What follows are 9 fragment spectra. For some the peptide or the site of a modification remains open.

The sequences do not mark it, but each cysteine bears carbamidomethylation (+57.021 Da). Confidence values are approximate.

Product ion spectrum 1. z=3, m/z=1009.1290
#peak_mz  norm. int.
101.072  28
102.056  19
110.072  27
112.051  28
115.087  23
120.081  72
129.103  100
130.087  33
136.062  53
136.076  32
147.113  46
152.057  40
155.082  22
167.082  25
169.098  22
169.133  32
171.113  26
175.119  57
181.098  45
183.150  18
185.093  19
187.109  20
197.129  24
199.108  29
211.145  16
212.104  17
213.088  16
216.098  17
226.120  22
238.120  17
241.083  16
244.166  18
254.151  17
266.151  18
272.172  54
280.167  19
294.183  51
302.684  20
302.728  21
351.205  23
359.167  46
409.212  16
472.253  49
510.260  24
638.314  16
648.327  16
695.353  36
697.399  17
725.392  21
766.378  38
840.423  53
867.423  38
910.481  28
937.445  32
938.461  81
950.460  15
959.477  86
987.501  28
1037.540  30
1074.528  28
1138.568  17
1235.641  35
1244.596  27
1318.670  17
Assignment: SDRIPGVDFSTS(+79.97)PVAT(+79.97)PTVATGAQTDFK
Assignment confidence: favoured
Runners-up: SDRIPGVDFST(+79.97)SPVAT(+79.97)PTVATGAQTDFK - outside chance
The peaks do not settle the modification site.
Measured neutral mass: 3024.365 Da
Peak identities for the leading candidate: y1 +K 147.11; y2 +F 294.18; y3 +D 409.21; y4 +T 510.26; y5 +Q 638.31; y7 +GA 766.38; y8 +T 867.42; y9 +A 938.46; y10 +V 1037.54; y11 +T 1138.57; y12 +P 1235.64; b3 +SDR 359.17; b4 +I 472.25; b7 +PGV 725.39; b8 +D 840.42; b9 +F 987.50; b10 +S 1074.53; y1-18 129.10; y1-17 130.09; y13-98 1318.67; y14-98^2 695.35; b12-98 1244.60; a7 697.40; PG internal 155.08; PV-28 internal 169.13; VA internal 171.11; PT-18 internal 181.10; IP-28 internal 183.15; PV internal 197.13; PT internal 199.11; IP internal 211.15; PGV internal 254.15; Q immonium 101.07; F immonium 120.08

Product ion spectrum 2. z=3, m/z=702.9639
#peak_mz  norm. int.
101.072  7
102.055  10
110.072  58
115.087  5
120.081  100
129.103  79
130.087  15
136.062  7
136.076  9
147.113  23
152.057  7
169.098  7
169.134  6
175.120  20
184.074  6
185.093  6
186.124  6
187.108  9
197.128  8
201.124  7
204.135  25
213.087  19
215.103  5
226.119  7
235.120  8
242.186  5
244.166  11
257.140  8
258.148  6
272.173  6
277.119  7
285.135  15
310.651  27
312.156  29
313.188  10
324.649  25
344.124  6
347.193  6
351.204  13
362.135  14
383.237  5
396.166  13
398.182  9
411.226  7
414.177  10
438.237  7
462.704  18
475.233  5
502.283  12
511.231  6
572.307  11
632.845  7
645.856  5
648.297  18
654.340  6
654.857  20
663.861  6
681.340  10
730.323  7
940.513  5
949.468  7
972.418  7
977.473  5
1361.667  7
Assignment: HFEPHFEISDES(+79.97)PQAEK
Assignment confidence: probable
Runners-up: HFEPHFEIS(+79.97)DESPQAEK - outside chance
The peaks do not settle the modification site.
Modified residues: phosphorylation on S12; Matched intensity: 52%; Measured neutral mass: 2105.870 Da
Peak identities for the leading candidate: y1 +K 147.11; y3 +AE 347.19; y5 +PQ 572.31; b2 +HF 285.14; b3 +E 414.18; b4 +P 511.23; b5^2 +H 324.65; b6^2 +F 398.18; b7^2 +E 462.70; y1-18 129.10; y1-17 130.09; y2-18 258.15; b3-18 396.17; a2 257.14; IS internal 201.12; PQ internal 226.12; PH internal 235.12; FE internal 277.12; Q immonium 101.07; E immonium 102.06; H immonium 110.07; F immonium 120.08

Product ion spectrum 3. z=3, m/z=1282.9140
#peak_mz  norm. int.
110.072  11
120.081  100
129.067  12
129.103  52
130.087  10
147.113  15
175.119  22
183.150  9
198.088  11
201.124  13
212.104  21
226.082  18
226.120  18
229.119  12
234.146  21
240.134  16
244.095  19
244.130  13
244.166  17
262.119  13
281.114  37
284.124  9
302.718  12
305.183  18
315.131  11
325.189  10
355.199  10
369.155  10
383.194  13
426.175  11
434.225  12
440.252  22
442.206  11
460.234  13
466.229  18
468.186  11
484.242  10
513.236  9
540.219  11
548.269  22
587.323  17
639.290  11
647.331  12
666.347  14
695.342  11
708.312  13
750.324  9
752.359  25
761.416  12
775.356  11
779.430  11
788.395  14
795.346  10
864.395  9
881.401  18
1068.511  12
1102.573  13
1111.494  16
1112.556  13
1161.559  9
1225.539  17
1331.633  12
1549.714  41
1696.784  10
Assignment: SSSAGGGGGNVQFGGPLGGS(+79.97)PVDKFPNLNTEEGFNEASK
Assignment confidence: favoured
Runners-up: SSS(+79.97)AGGGGGNVQFGGPLGGSPVDKFPNLNTEEGFNEASK - outside chance; SS(+79.97)SAGGGGGNVQFGGPLGGSPVDKFPNLNTEEGFNEASK - outside chance; S(+79.97)SSAGGGGGNVQFGGPLGGSPVDKFPNLNTEEGFNEASK - outside chance
The peaks do not settle the modification site.
Measured neutral mass: 3845.720 Da
Peak identities for the leading candidate: y1 +K 147.11; y2 +S 234.15; y3 +A 305.18; y4 +E 434.23; y5 +N 548.27; y6 +F 695.34; y7 +G 752.36; y8 +E 881.40; y10 +TE 1111.49; y11 +N 1225.54; y14 +PNL 1549.71; y14^2 775.36; y15 +F 1696.78; y19^2 1068.51; y1-18 129.10; y1-17 130.09; b3-18 244.10; b4-18 315.13; GGP internal 212.10; FGG internal 262.12; PNL internal 325.19; PVDK internal 440.25; PVDKF internal 587.32; F immonium 120.08

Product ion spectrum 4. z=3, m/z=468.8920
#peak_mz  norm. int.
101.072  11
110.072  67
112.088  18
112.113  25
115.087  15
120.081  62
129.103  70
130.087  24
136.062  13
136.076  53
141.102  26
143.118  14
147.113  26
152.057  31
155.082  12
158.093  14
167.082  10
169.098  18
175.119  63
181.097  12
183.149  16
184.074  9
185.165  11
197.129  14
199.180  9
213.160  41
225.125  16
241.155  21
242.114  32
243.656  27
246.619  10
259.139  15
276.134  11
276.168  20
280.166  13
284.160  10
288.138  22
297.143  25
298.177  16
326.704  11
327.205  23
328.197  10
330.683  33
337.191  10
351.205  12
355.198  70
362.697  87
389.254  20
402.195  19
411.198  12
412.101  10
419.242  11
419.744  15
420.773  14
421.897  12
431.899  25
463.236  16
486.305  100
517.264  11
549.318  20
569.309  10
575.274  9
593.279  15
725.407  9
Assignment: HRES(+79.97)TLDPLTR
Assignment confidence: probable
Runners-up: HREST(+79.97)LDPLTR - outside chance
The peaks do not settle the modification site.
Modified residues: phosphorylation on S4; Matched intensity: 27%; Measured neutral mass: 1403.654 Da
Peak identities for the leading candidate: y1 +R 175.12; y2 +T 276.17; y3 +L 389.25; y4 +P 486.31; y4^2 243.66; y1-17 158.09; y2-17 259.14; b4-98^2 246.62; b5-98 593.28; b5-98^2 297.14; b7-98^2 411.20; H immonium 110.07; R-17 immonium 112.09

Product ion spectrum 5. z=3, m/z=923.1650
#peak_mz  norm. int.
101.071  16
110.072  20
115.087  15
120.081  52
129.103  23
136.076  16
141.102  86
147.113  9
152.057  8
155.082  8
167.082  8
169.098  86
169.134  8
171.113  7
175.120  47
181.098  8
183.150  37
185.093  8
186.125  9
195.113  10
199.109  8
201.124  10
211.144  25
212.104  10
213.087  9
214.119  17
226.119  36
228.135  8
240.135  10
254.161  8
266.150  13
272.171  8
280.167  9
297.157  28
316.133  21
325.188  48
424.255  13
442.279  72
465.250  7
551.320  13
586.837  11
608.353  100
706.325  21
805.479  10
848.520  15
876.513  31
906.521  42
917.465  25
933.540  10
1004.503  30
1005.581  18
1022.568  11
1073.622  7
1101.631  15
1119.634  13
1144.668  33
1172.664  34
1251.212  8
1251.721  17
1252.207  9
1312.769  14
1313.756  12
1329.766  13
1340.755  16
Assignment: APPPRFPLPQAPAPLNVGLQPS(+79.97)PAVR
Assignment confidence: probable
Modified residues: phosphorylation on S22; Matched intensity: 78%; Measured neutral mass: 2766.473 Da
Peak identities: y1 +R 175.12; y4 +PAV 442.28; y6 +PS(+79.97) 706.33; y9 +GLQ 1004.50; b2 +AP 169.10; b3 +P 266.15; b8 876.51; b10 +PQ 1101.63; b10^2 551.32; b11 +A 1172.66; b11^2 586.84; b13 +PA 1340.76; y6-98 608.35; y9-98 906.52; y10-98 1005.58; y11-98 1119.63; y13-98 1329.77; y24-98^2 1251.21; b12-18 1251.72; a2 141.10; a8 848.52; a11 1144.67; GL internal 171.11; PL-28 internal 183.15; NV-28 internal 186.13; PP internal 195.11; PL internal 211.14; NV internal 214.12; PQ internal 226.12; LN internal 228.14; APA internal 240.14; PR internal 254.16; PQA internal 297.16; PLN internal 325.19; PLNV internal 424.26; PQAPA internal 465.25; Q immonium 101.07; F immonium 120.08

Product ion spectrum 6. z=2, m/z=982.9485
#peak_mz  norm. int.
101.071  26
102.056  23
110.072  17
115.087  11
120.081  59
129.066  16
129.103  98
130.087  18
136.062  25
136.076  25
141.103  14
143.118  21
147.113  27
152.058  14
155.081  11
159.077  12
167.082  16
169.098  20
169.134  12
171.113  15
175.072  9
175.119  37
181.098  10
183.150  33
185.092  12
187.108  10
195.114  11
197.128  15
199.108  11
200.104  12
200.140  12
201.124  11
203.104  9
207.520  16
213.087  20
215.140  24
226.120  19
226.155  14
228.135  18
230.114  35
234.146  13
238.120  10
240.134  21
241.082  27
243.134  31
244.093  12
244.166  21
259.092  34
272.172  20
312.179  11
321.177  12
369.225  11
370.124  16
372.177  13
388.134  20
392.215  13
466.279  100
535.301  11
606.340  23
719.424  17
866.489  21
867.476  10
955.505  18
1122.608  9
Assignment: IEEEEEELFLAS(+79.97)PPPR
Assignment confidence: secure
Modified residues: phosphorylation on S12; Matched intensity: 32%; Measured neutral mass: 1963.882 Da
Peak identities: y1 +R 175.12; y2 +P 272.17; y3 +P 369.23; y4 +P 466.28; b2 +IE 243.13; b3 +E 372.18; y5-98 535.30; y6-98 606.34; y7-98 719.42; y8-98 866.49; a2 215.14; EEE-18 internal 370.12; EEE internal 388.13; E immonium 102.06; F immonium 120.08

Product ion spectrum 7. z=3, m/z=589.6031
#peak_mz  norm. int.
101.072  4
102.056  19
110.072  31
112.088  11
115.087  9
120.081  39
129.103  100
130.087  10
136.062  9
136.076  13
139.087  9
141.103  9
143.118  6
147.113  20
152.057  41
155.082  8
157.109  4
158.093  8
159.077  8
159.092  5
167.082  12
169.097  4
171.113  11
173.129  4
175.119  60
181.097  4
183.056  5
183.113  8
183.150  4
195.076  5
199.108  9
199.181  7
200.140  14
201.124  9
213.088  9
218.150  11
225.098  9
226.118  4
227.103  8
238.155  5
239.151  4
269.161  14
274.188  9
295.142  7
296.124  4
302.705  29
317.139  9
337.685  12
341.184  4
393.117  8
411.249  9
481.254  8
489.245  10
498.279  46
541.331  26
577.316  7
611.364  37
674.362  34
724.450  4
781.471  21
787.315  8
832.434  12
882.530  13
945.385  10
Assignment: RCS(+79.97)GQSETGLISHVR
Assignment confidence: uncertain
Runners-up: RCSGQS(+79.97)ETGLISHVR - uncertain
The peaks do not settle the modification site.
Measured neutral mass: 1765.787 Da
Peak identities for the leading candidate: y1 +R 175.12; y2 +V 274.19; y3 +H 411.25; y4 +S 498.28; y5 +I 611.36; y6 +L 724.45; y7 +G 781.47; y8 +T 882.53; b2 +RC 317.14; y1-18 157.11; y1-17 158.09; y4-17 481.25; b7-98 787.32; b9-98 945.39; Q immonium 101.07; E immonium 102.06; H immonium 110.07; R-17 immonium 112.09

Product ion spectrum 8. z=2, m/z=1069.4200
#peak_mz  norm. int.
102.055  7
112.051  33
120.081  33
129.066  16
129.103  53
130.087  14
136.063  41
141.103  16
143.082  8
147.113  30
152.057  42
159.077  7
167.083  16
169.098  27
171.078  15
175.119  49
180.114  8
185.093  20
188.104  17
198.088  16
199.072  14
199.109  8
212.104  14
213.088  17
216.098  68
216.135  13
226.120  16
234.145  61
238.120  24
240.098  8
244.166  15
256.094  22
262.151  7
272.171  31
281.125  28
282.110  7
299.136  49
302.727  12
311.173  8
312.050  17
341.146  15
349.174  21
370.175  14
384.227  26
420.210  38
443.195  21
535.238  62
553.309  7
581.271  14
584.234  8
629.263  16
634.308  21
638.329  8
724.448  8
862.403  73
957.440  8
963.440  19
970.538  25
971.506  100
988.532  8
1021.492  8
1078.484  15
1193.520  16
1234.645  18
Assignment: NTT(+79.97)AGSEGFDDTPMVDADSK
Assignment confidence: uncertain
Runners-up: NTTAGS(+79.97)EGFDDTPMVDADSK - uncertain
The peaks do not settle the modification site.
Measured neutral mass: 2136.825 Da
Peak identities for the leading candidate: y1 +K 147.11; y2 +S 234.15; y3 +D 349.17; y4 +A 420.21; y5 +D 535.24; y6 +V 634.31; y8 +PM 862.40; y9 +T 963.44; y10 +D 1078.48; y11 +D 1193.52; b2 +NT 216.10; y1-18 129.10; y1-17 130.09; y2-18 216.14; b2-18 198.09; b2-17 199.07; b3-98 299.14; b4-98 370.18; a2 188.10; AG internal 129.07; TP internal 199.11; PMVD internal 443.20; PMVDAD internal 629.26; E immonium 102.06; F immonium 120.08

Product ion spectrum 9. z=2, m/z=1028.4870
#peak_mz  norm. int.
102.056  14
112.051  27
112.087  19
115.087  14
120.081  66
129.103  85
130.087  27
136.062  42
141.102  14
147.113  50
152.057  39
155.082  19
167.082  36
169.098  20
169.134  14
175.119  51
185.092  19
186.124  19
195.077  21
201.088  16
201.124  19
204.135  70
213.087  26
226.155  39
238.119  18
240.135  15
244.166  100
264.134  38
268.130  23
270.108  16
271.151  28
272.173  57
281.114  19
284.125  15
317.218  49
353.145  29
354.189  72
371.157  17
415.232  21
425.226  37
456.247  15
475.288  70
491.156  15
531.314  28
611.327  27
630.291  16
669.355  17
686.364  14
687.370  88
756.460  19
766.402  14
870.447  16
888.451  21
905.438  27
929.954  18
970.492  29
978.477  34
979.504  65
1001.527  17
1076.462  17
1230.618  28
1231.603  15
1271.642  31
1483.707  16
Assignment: RNT(+79.97)ASSVATLSSNPDGTLGK
Assignment confidence: favoured
Runners-up: RNTASS(+79.97)VATLSSNPDGTLGK - outside chance; RNTASSVATLSS(+79.97)NPDGTLGK - outside chance; RNTAS(+79.97)SVATLSSNPDGTLGK - outside chance
The peaks do not settle the modification site.
Measured neutral mass: 2054.959 Da
Peak identities for the leading candidate: y1 +K 147.11; y2 +G 204.14; y3 +L 317.22; y5 +GT 475.29; y7 +PD 687.37; y9 +SN 888.45; b2 +RN 271.15; y1-18 129.10; y1-17 130.09; y2-18 186.12; y7-18 669.36; b3-98 354.19; b4-98 425.23; b9-98 870.45; b13-98 1271.64; b15-98 1483.71; prec-98^2 979.50; PDG internal 270.11; PDGT internal 371.16; R-17 immonium 112.09

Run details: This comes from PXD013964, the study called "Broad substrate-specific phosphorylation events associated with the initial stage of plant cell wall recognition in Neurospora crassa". Sample from Neurospora crassa. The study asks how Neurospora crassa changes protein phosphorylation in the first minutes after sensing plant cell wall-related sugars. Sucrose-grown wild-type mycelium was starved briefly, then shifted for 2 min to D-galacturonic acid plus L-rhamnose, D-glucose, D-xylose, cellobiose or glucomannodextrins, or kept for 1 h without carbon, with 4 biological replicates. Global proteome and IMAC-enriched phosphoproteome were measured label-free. The proteins had been digested by trypsin. Measured on Q Exactive.